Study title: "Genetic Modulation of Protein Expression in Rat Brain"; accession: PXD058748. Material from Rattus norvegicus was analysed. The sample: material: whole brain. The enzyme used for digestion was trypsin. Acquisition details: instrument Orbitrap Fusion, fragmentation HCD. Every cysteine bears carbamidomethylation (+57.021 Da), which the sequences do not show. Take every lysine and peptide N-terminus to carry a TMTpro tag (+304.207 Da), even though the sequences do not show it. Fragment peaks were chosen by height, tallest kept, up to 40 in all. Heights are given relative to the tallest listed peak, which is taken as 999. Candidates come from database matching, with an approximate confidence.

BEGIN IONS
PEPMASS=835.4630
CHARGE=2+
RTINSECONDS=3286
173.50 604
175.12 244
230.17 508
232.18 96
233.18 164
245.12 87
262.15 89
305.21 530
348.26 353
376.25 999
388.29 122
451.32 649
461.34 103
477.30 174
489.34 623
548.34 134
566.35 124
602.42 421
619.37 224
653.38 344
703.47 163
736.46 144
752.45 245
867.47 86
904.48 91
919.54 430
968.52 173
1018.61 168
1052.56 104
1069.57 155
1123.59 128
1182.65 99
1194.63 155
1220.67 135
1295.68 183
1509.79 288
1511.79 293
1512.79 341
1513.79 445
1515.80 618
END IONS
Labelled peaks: y_1 (175.12), y_2-NH3 (245.12), y_2 (262.15), cleaved tag (305.21), a_1 (348.26), b_1 (376.25), b_2 (477.30), b_3 (548.34), b_4 (619.37), y_9 (904.48)
Proposed peptide: ATAAFSNVGTAISR
Certainty: secure, 99%
Also possible: none
PTMs: only the fixed ones
Elemental formula: C66[13C]7H121N19[15N]2O23
Theoretical neutral mass: 1668.9120 Da
Matched intensity: 26%
Protein: TPD52 like 1 (Tpd52l1, A0A8I6G8U7)
Precursor neutral mass: 1668.911 Da
Residues whose order the peaks leave open: S6-I12